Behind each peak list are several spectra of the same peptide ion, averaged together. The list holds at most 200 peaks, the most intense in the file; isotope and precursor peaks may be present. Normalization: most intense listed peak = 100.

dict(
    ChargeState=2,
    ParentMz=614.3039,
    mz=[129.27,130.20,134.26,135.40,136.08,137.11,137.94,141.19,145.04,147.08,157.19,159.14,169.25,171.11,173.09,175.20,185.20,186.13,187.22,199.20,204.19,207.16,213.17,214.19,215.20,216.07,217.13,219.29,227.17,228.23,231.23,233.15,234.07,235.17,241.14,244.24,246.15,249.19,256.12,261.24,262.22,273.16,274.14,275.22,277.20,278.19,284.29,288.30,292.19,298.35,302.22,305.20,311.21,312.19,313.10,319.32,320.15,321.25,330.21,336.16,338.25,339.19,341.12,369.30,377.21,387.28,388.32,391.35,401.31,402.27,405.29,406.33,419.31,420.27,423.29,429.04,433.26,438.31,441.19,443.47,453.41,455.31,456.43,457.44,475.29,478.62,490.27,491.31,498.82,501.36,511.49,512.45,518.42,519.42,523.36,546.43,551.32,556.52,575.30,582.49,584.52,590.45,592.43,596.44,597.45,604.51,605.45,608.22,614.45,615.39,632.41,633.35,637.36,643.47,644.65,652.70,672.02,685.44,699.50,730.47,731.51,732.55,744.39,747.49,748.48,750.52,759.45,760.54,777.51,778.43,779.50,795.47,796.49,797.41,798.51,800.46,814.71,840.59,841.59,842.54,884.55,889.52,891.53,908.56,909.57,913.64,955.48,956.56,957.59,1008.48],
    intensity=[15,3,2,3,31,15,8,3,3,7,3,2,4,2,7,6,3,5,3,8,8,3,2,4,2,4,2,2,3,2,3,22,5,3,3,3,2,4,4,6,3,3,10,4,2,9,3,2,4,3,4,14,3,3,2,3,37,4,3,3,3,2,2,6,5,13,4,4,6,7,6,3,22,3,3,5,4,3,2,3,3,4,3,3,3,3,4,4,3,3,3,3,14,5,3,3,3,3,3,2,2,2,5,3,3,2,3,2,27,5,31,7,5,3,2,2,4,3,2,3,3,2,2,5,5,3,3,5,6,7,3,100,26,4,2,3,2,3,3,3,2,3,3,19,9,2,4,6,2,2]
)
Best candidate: GDFIYNVNTGK (confidence 99%)
Mods: none | Calculated mass: 1226.5932 Da | Matched intensity: 42% | Bond coverage: 9 of 10
Ion assignments: 795.47 -> y7, 320.15 -> b3, 136.08 -> imm(Y), 632.41 -> y6, 796.49 -> y7 isotope, 419.31 -> y4, 908.56 -> y8, 129.27 -> y1-18, 518.42 -> y5, 305.20 -> y3, 909.57 -> y8 isotope, 204.19 -> y2, 633.35 -> y6 isotope, 173.09 -> b2, 147.08 -> y1, 405.29 -> a4, 519.42 -> y5 isotope, 302.22 -> b3-18, 433.26 -> b4, 292.19 -> a3, 420.27 -> y4 isotope

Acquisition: The material is from Zea mays. Fragmentation was done with HCD. Fragment masses are of low resolution, good to about 0.5 m/z.